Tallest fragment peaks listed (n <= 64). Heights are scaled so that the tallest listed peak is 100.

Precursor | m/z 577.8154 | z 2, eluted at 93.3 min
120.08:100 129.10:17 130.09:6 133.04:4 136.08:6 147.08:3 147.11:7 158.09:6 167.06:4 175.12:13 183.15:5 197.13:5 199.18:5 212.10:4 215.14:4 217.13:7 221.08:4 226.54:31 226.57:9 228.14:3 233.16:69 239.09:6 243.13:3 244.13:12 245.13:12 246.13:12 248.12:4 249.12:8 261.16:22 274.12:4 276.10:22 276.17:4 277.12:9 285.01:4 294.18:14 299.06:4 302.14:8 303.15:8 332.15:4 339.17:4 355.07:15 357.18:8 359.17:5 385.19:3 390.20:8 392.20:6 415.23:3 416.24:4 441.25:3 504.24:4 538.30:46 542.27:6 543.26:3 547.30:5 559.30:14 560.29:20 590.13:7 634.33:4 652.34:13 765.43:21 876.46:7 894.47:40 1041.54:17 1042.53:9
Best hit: LFEINPFFK (99%)
Mods: none
Monoisotopic mass: 1153.6172 Da
Error: -0.8 ppm
From protein: Zn-dependent hydrolase, glyoxylase (Ferpe_0601, H9UB38)
Location: 197-205
Measured neutral mass: 1153.616 Da
Order not fixed by the main ion series: none
Fragment matches:
| m/z | ion |
|---|---|
| 147.11 | y1 |
| 294.18 | y2 |
| 441.25 | y3 |
| 538.30 | y4 |
| 652.34 | y5 |
| 765.43 | y6 |
| 894.47 | y7 |
| 1041.54 | y8 |
| 261.16 | b2 |
| 390.20 | b3 |
| 129.10 | y1-18 |
| 130.09 | y1-17 |
| 276.17 | y2-18 |
| 876.46 | y7-18 |
| 233.16 | a2 |
| 212.10 | NP internal |
| 215.14 | EI-28 internal |
| 217.13 | PF-28 internal |
| 228.14 | IN internal |
| 243.13 | EI internal |
| 245.13 | PF internal |
| 249.12 | FE-28 internal |
| 277.12 | FE internal |
| 339.17 | EIN-18 internal |
| 357.18 | EIN internal |
| 359.17 | NPF internal |
| 392.20 | PFF internal |
| 504.24 | FEIN internal |
| 120.08 | Imm-F |

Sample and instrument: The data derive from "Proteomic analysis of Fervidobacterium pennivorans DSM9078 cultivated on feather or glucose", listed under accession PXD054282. The sample analysed here came from Fervidobacterium pennivorans DSM 9078. Conditions of this sample: strain: DSM 9078; genome: CP003260. Proteolysis was carried out with trypsin. Instrument used: Orbitrap Exploris 480.